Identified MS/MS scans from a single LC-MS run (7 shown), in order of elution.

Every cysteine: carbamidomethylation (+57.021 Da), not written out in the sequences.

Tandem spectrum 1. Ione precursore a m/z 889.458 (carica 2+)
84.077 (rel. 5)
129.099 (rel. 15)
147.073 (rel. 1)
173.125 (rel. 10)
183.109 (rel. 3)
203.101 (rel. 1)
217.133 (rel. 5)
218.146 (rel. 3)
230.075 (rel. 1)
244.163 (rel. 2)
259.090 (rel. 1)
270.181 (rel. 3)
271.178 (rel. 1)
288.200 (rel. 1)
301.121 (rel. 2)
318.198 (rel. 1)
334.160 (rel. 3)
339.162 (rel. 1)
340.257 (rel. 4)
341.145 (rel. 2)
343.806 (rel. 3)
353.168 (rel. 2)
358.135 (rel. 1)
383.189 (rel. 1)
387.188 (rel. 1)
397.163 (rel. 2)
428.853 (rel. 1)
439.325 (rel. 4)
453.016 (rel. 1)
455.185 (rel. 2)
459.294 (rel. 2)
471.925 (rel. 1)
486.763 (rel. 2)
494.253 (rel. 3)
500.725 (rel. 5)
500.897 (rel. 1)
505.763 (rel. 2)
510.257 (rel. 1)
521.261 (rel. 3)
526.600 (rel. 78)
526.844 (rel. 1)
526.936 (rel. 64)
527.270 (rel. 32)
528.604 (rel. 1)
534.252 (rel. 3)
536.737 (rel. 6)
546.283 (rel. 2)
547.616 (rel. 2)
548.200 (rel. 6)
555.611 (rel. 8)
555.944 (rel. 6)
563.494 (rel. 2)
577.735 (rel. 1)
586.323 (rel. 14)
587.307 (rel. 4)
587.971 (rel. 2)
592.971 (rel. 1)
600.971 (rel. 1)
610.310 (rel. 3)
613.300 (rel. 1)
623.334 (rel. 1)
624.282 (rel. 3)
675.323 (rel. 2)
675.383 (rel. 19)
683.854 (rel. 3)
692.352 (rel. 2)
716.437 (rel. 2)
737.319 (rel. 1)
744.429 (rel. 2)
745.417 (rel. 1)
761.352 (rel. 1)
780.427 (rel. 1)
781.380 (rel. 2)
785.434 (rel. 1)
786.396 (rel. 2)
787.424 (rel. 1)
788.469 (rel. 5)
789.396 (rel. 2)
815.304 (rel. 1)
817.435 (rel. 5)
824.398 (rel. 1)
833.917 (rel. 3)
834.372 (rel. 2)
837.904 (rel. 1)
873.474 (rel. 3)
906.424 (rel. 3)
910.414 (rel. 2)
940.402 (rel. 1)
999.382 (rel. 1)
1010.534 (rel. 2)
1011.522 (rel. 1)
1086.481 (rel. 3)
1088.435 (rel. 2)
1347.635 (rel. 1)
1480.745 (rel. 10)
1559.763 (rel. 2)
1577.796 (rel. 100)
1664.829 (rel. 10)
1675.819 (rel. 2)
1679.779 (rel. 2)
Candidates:
- LSPNENIHEIGDQIAK (confidence 0.99)
Molecular formula: C76H124N22O27; Cleavages seen: 8 of 15; Residues whose order the peaks leave open: E5-I7, I10-D12, Q13-K16
Annotated peaks:
mz,ion
1577.796,y14
1664.829,y15
1480.745,y13
873.474,y8
270.181,a3
683.854,y12^2
744.429,y7
789.396,y14^2
1010.534,y9
341.145,int. PNE
459.294,y4
505.763,y9^2
824.398,y15-NH3^2
358.135,int. NEN

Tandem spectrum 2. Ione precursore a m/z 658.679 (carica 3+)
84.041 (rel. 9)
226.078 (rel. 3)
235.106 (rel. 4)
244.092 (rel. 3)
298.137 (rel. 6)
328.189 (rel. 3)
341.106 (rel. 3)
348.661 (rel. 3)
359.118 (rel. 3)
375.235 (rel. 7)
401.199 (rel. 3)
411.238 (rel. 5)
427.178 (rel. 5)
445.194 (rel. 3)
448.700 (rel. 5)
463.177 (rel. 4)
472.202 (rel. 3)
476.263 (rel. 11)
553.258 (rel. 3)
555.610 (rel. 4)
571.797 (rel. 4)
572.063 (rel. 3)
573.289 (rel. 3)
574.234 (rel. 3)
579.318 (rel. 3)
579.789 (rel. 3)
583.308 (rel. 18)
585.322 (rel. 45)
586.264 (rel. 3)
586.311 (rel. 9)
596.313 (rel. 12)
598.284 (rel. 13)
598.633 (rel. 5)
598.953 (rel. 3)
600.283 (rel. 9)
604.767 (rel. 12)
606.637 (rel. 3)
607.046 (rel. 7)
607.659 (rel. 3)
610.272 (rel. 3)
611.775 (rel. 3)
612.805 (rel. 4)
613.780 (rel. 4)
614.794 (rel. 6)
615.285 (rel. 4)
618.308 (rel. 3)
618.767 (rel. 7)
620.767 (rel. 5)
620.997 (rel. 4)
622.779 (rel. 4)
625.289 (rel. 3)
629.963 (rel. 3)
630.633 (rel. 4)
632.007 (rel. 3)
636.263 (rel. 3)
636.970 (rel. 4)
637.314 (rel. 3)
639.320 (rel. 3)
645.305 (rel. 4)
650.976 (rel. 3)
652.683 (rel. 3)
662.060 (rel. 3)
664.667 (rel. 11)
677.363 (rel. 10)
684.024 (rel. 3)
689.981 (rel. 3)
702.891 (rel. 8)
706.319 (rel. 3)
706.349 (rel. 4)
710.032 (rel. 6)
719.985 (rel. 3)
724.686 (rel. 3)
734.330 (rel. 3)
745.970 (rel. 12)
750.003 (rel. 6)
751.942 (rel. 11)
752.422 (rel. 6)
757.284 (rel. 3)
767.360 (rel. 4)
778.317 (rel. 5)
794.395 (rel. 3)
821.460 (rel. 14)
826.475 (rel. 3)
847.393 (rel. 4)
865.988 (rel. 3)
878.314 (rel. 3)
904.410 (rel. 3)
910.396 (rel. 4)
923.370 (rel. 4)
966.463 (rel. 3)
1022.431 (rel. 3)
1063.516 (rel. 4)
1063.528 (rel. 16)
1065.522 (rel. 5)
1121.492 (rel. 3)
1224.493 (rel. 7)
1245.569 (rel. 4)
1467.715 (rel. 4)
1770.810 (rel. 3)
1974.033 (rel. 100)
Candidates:
- ENDLVIVKPWQFQTEK (confidence 0.90)
Molecular formula: C91H140N22O27; Cleavages seen: 6 of 15; Protein match: Translation initiation factor 1A (eif1a, A0A1N5VVE0); Species: Cuniculiplasma divulgatum; Residues whose order the peaks leave open: E1-N2, V5-V7, W10-K16
Annotated peaks:
mz,ion
1974.033,p
596.313,y9^2
1063.516,y8
341.106,b3-H2O
226.078,b2-H2O
553.258,b5-H2O
472.202,b4
966.463,y7
652.683,p-H2O^3
359.118,b3
244.092,b2

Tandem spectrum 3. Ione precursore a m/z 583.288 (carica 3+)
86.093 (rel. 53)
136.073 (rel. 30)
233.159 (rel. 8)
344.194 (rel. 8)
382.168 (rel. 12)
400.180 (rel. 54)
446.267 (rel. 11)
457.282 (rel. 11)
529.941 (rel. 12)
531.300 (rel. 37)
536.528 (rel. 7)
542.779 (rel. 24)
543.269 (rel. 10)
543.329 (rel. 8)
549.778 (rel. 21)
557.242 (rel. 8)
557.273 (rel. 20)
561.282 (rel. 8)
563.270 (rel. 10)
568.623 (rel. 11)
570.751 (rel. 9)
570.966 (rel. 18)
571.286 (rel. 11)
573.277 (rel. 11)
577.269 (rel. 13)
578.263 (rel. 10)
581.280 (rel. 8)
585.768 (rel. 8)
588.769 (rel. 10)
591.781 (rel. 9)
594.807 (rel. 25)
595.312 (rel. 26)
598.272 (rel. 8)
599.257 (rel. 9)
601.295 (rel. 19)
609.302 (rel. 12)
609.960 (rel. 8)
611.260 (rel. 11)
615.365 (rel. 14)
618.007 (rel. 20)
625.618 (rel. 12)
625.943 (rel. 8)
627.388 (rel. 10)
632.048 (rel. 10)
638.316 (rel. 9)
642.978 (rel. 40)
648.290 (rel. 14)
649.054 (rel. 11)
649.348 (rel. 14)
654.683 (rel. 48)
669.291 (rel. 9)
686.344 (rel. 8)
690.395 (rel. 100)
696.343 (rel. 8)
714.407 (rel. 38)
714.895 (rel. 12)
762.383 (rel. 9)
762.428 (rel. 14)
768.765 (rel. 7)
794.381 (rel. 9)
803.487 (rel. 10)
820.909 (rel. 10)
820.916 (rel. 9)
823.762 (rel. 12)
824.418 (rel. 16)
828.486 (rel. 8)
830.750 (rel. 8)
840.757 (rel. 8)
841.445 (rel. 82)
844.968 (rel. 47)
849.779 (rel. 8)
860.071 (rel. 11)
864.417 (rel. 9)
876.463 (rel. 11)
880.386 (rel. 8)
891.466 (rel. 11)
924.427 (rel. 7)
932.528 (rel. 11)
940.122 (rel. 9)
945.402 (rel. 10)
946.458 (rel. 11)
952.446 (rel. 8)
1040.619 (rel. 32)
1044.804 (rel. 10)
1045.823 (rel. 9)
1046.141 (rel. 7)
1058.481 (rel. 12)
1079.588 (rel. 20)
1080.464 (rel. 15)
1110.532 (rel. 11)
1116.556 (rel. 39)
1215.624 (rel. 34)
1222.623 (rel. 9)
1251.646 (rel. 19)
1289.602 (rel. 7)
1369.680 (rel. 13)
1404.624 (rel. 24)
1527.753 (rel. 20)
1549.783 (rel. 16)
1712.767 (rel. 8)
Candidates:
- TPSNPGDFEIPFTVAR (confidence 0.90)
Molecular formula: C79H118N20O25; Cleavages seen: 8 of 15; Residues whose order the peaks leave open: T1-P2, S3-N4, G6-D7, P11-F12, T13-R16
Annotated peaks:
mz,ion
690.395,y6
400.180,b4
531.300,y9-H2O^2
1079.588,y9
1251.646,y11
1549.783,y14
1058.481,b10
382.168,b4-H2O
446.267,y4
932.528,y8
945.402,b9
803.487,y7
669.291,b7

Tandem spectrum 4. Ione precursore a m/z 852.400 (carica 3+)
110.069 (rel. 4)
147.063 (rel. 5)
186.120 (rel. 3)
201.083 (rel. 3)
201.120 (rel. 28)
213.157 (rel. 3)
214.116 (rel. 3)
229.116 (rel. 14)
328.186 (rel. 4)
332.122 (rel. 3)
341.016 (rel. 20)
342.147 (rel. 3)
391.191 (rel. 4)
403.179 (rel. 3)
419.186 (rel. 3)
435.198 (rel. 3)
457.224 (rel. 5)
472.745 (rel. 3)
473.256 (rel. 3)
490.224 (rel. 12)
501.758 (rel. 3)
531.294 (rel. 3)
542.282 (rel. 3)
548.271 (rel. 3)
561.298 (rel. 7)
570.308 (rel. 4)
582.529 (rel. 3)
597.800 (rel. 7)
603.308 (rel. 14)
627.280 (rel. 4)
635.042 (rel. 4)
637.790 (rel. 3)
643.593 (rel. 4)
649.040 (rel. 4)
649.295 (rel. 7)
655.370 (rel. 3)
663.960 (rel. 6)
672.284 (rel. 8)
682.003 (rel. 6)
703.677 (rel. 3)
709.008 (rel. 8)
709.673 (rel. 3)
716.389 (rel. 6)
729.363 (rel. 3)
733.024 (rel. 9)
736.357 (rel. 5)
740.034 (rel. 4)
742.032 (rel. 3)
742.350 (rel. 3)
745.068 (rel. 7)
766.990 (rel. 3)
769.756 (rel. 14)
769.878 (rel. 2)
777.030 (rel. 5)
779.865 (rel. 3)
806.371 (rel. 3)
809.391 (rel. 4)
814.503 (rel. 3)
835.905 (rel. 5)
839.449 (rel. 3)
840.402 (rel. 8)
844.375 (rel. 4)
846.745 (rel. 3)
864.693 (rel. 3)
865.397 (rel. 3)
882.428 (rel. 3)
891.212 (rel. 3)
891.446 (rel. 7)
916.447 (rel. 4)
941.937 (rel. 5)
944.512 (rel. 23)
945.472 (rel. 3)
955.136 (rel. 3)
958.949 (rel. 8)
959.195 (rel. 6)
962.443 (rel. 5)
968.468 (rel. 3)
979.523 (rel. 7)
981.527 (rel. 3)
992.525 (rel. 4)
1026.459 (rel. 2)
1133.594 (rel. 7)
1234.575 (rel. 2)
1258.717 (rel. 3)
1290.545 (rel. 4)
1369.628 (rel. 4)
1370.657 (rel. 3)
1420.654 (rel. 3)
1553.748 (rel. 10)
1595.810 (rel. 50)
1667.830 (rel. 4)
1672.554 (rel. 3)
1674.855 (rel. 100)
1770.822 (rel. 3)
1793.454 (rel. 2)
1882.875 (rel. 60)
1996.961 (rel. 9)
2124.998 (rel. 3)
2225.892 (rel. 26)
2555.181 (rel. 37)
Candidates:
- EVMAEIPDIHWDDIGGMEDVKR (confidence 0.90)
Molecular formula: C110H171N29O37S2; Cleavages seen: 8 of 21; Protein match: CDC48 family ATPase of the AAA+ class (CPM_1373, A0A1N5VHI1); Species: Cuniculiplasma divulgatum; Residues whose order the peaks leave open: M3-A4, E5-I6, P7-D8, I9-H10, D12-I14, G15-R22
Annotated peaks:
mz,ion
1882.875,y16
2555.181,p
201.120,a2
229.116,b2
891.446,y8
941.937,y16^2
835.905,y14^2
110.069,imm(H)
809.391,y21^3
1420.654,y12
342.147,b3-H2O
2124.998,y18
1234.575,y11

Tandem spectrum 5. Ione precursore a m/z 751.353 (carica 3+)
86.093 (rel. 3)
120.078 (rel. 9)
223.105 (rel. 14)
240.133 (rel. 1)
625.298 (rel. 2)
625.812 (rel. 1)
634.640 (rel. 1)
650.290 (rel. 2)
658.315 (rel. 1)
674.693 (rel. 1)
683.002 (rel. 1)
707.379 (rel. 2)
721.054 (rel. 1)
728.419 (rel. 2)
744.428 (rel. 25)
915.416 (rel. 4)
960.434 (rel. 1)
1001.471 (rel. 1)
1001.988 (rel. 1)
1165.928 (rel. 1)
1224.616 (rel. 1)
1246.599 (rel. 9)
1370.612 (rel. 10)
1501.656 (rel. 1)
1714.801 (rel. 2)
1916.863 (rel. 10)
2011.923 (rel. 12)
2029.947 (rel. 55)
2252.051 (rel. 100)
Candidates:
- KEEKPEANEEDAMAGLSSLFG (confidence 0.90)
Molecular formula: C95H150N24O37S; Cleavages seen: 6 of 20; Protein match: Large ribosomal subunit protein P1 (rpl12, A0A1N5SIB9); Species: Cuniculiplasma divulgatum; Residues whose order the peaks leave open: K1-D11, A14-S17, F20-G21
Annotated peaks:
mz,ion
2252.051,p
2029.947,b19
2011.923,b19-H2O
1370.612,b12
1916.863,b18
915.416,b17^2
650.290,b11^2
1501.656,b13
240.133,b2-H2O

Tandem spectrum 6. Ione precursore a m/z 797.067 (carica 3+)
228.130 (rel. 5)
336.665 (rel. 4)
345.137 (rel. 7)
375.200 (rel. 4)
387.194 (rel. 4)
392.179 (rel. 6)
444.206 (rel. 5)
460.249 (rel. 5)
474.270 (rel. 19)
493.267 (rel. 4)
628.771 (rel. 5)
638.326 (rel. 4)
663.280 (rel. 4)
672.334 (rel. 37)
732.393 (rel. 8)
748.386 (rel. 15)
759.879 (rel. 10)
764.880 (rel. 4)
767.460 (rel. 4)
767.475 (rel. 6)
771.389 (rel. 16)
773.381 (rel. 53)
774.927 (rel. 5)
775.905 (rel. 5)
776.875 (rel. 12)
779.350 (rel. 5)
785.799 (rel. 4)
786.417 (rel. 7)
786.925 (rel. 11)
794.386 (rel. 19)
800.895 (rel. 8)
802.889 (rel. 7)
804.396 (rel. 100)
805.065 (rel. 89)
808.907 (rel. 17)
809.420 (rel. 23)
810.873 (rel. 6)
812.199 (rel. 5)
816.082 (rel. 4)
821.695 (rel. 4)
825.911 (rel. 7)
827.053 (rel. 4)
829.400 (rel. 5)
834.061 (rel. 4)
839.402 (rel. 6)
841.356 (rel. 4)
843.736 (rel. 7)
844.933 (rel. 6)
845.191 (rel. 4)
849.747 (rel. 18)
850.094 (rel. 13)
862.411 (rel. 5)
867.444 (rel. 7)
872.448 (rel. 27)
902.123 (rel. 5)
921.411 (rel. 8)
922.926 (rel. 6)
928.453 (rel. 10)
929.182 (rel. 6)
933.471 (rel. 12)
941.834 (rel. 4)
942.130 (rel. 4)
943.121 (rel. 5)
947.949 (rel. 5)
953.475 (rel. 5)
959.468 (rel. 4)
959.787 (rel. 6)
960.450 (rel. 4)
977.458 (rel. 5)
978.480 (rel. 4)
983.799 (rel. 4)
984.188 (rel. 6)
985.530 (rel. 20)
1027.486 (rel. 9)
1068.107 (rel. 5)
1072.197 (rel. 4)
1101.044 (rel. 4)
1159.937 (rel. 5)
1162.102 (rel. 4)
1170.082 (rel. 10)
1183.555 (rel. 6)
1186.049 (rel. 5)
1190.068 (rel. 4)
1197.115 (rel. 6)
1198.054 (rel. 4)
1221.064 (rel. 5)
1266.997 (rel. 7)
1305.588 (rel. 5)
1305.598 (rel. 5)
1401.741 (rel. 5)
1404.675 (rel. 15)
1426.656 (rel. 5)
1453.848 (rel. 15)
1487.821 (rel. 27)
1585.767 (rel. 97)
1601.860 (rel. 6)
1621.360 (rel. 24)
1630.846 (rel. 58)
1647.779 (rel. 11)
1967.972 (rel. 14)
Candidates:
- ADGSIISFEENAAVLVTPDGEVR (confidence 0.90)
Molecular formula: C103H165N27O38; Cleavages seen: 7 of 22; Protein match: Large ribosomal subunit protein uL14 (rpl14, A0A1N5W0E9); Species: Cuniculiplasma divulgatum; Residues whose order the peaks leave open: A1-I5, I6-A13, P18-D19, G20-R23
Annotated peaks:
mz,ion
773.381,y7
672.334,y6
872.448,y8
985.530,y9
1404.675,b14
460.249,y4
444.206,b5
1305.598,b13
387.194,y7^2
493.267,y9^2
336.665,y6^2

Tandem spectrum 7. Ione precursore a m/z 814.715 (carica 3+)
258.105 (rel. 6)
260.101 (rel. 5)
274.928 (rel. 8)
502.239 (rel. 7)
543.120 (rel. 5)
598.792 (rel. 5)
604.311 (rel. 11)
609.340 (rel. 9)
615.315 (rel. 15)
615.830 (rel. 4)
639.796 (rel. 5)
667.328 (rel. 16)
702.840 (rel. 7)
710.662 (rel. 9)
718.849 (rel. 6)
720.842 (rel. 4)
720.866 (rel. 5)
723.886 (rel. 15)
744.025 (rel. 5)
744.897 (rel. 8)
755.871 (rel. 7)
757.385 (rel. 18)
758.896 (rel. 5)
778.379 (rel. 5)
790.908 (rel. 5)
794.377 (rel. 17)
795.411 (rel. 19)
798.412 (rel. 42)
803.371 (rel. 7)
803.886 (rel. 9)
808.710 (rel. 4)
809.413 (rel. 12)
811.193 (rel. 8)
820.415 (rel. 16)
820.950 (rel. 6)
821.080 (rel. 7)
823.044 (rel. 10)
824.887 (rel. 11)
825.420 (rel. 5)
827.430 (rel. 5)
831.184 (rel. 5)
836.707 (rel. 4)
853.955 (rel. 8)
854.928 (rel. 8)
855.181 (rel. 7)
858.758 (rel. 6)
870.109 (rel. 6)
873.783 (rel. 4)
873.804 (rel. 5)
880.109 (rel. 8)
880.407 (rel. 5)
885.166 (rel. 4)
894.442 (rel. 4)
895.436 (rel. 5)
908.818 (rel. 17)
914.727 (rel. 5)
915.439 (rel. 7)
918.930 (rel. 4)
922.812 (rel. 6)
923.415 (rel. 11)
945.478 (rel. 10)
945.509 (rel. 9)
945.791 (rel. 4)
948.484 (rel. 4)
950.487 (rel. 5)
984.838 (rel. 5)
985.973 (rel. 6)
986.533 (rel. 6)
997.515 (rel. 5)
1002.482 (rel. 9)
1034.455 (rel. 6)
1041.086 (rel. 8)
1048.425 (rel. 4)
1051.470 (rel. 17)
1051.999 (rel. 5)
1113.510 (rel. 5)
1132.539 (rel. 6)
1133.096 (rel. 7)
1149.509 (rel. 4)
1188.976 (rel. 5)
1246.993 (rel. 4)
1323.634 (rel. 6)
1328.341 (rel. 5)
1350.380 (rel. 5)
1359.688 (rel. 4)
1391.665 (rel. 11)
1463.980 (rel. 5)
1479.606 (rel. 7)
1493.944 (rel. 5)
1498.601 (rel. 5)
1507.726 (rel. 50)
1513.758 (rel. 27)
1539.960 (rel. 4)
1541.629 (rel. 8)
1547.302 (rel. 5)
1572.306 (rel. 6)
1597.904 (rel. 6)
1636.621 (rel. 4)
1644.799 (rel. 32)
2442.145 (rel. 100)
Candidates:
- MQELICNIEFLQEGDEFQAK (confidence 0.90)
Molecular formula: C106H164N26O36S2; Cleavages seen: 7 of 19; Protein match: Uncharacterized protein (CPM_1278, A0A1N5V9S1); Species: Cuniculiplasma divulgatum; Residues whose order the peaks leave open: M1-Q2, E3-L4, C6-I8, E9-L11, G14-K20
Annotated peaks:
mz,ion
2442.145,p
794.377,y7
1051.470,y9
615.315,b5
604.311,y5-H2O
923.415,y8
1391.665,b11
1002.482,b8
502.239,b4
1034.455,y9-NH3
1113.510,b9-H2O
260.101,b2
720.842,y12^2
808.710,p-H2O^3

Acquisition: Sample source (organism): Cuniculiplasma divulgatum. Conditions of this sample: strain: S5 (JCM 30642T); material: cells; medium: modified DSMZ medium 88. Enzyme: trypsin.